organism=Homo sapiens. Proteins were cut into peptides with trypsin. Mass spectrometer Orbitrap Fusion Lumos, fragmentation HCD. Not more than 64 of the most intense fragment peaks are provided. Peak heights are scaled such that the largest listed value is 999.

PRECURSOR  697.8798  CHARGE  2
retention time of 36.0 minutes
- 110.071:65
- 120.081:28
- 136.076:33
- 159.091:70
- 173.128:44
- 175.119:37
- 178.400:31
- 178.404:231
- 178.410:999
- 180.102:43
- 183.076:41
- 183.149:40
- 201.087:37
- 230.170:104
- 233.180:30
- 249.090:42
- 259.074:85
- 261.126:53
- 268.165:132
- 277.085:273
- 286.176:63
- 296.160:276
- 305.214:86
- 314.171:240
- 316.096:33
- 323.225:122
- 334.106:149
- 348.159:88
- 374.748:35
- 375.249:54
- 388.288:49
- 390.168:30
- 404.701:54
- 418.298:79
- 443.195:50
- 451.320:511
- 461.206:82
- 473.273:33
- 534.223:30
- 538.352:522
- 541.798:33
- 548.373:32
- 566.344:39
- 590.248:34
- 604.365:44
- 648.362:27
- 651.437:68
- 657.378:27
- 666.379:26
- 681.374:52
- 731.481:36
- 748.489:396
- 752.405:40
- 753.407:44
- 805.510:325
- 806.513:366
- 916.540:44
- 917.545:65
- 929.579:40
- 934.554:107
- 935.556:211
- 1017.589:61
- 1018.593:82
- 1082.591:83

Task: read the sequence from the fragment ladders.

Precursor m/z 697.8798, charge 2+, neutral mass 1393.745 Da.

The y ladder begins at 19.018 (water plus a proton) and is read from the C-terminus:
y1 451.320: +432.302 = K(+304.21)
y2 538.352: +87.032 = S
y3 651.437: +113.085 = L/I
y4 748.489: +97.052 = P
y5 805.510: +57.021 = G
y6 934.554: +129.044 = E
From the last y ion up to MH+: 460.20 = a gap of unknown composition

The b series is read from the N-terminus and starts from a proton (1.007):
b2 201.087: +200.080 = maybe A + E; order not shown
b3 314.171: +113.084 = L/I
b4 461.206: +147.035 = M(+15.99)
b5 590.248: +129.042 = E

Sequence with mass gaps: <gap 200.080>LM(+15.99)EGPLSK(+304.21). L = Leu or Ile.

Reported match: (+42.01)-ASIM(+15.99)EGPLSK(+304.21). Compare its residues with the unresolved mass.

- (+42.01)-AS: calculated 200.080, observed 200.080
Calculated mass 1393.745 Da; observed 1393.745 Da.

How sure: 99%
Labelled peaks: 183.076 = b2-H2O, 201.087 = b2, 268.165 = internal GPL, 286.176 = a3, 296.160 = b3-H2O, 305.214 = cleaved tag, 314.171 = b3, 316.096 = internal M(+15.99)EG-H2O, 334.106 = internal M(+15.99)EG, 348.159 = internal SIM(+15.99), 390.168 = internal IM(+15.99)E, 443.195 = b4-H2O, 451.320 = y1, 461.206 = b4, 538.352 = y2, 590.248 = b5, 651.437 = y3, 748.489 = y4, 805.510 = y5, 916.540 = y6-H2O, 934.554 = y6, 1017.589 = y7-CH4SO